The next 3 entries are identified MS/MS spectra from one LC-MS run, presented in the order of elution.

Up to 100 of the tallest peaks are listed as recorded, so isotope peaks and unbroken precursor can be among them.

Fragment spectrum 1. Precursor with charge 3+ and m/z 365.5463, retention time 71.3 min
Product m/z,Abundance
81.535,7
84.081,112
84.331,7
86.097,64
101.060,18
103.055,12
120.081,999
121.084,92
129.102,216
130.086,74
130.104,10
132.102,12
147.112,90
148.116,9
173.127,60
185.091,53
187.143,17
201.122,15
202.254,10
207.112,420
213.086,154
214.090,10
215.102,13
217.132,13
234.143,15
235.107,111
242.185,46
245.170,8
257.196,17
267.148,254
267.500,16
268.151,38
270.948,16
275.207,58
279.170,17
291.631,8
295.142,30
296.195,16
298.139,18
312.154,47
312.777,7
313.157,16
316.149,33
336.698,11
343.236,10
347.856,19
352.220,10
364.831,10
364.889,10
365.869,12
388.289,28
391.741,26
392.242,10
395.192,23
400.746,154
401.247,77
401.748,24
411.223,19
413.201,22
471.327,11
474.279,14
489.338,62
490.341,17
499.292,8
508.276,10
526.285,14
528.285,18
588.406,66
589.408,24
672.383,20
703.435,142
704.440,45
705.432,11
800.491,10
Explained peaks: 147.112 = y1 +K, 275.207 = y2 +K, 388.289 = y3 +L, 489.338 = y4 +T, 245.170 = y4^2, 588.406 = y5 +V, 703.435 = y6 +D, 352.220 = y6^2, 800.491 = y7 +P, 400.746 = y7^2, 267.500 = y7^3, 474.279 = y8^2 +F, 295.142 = b2 +FF, 129.102 = y1-H2O, 130.086 = y1-NH3, 257.196 = y2-H2O, 471.327 = y4-H2O, 391.741 = y7-H2O^2, 267.148 = a2, 173.127 = int VT-CO, 185.091 = int PD-CO, 201.122 = int VT, 213.086 = int PD, 215.102 = int DV, 242.185 = int LK, 298.139 = int DVT-H2O, 312.154 = int PDV, 316.149 = int DVT, 343.236 = int TLK, 413.201 = int PDVT, 526.285 = int PDVTL, 84.081 = immonium K-NH3, 86.097 = immonium L/I, 120.081 = immonium F, 121.084 = immonium F isotope, 130.104 = y1-H2O isotope, 148.116 = y1 isotope, 214.090 = int PD isotope, 268.151 = a2 isotope, 313.157 = int PDV isotope, 392.242 = y7-H2O^2 isotope, 401.247 = y7^2 isotope, 401.748 = y7^2 2nd isotope, 490.341 = y4 isotope, 589.408 = y5 isotope, 704.440 = y6 isotope
Leading candidate: FFPDVTLKK, secure
Modified residues: none
Monoisotopic mass: 1093.6172 Da
Mass error: -0.1 ppm
Protein match: NAD-dependent epimerase/dehydratase (BATR1942_02400, A0ABN3Z690)

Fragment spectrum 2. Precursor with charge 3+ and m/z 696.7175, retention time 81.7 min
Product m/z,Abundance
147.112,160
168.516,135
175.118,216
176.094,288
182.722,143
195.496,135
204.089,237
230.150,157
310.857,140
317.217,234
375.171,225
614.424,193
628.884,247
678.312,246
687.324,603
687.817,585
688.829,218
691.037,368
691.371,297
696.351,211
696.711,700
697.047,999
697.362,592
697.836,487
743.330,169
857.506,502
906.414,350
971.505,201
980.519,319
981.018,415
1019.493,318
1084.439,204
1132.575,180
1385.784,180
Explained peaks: 147.112 = y1 +K, 317.217 = y3 +GI, 614.424 = y6 +AIL, 857.506 = y8 +NE, 628.884 = y12^2, 1385.784 = y13 +E, 980.519 = y18^2, 971.505 = b18^2, 691.037 = parent-NH3^3, 696.711 = parent^3, 691.371 = parent-NH3^3 isotope, 697.047 = parent^3 isotope, 981.018 = y18^2 isotope
Leading candidate: KSEWTAEGITKNEAILGIK, probable
Modified residues: none
Monoisotopic mass: 2087.1263 Da
Mass error: +2.1 ppm
Protein match: Lyase/dioxygenase (BATR1942_08475, A0ABM5LXH4)

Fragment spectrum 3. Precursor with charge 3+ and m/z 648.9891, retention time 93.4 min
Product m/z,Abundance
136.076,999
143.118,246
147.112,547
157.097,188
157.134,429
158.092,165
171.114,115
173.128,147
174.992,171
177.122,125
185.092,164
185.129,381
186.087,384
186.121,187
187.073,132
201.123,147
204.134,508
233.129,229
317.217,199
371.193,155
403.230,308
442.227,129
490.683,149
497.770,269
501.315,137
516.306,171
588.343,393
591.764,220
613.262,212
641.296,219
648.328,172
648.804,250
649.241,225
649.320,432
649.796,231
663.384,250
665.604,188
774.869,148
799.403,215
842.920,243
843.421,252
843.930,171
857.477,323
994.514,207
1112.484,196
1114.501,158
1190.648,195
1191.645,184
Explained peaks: 147.112 = y1 +K, 204.134 = y2 +G, 317.217 = y3 +I, 857.477 = y9, 994.514 = y10 +H, 497.770 = y10^2, 1190.648 = y12 +PV, 799.403 = y15^2 +MFE, 842.920 = y16^2 +S, 186.121 = y2-H2O, 233.129 = a2, 136.076 = immonium Y, 843.421 = y16^2 isotope, 843.930 = y16^2 2nd isotope, 1191.645 = y12 isotope
Leading candidate: YPSMFEPVHGSAPDIIGK, probable
Modified residues: none
Monoisotopic mass: 1943.9451 Da
Mass error: +0.2 ppm
Protein match: D-malate dehydrogenase (decarboxylating) (BATR1942_18405, A0ABN3ZI31)

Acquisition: Organism(s): Bacillus atrophaeus ATCC 9372. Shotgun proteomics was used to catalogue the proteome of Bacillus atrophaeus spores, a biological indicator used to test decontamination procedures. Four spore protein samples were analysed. Sample conditions: strain: ATCC 9372; material: spores; extract: SDS-PAGE single band, trypsin digest. Enzyme: trypsin. MS used: Q Exactive HF.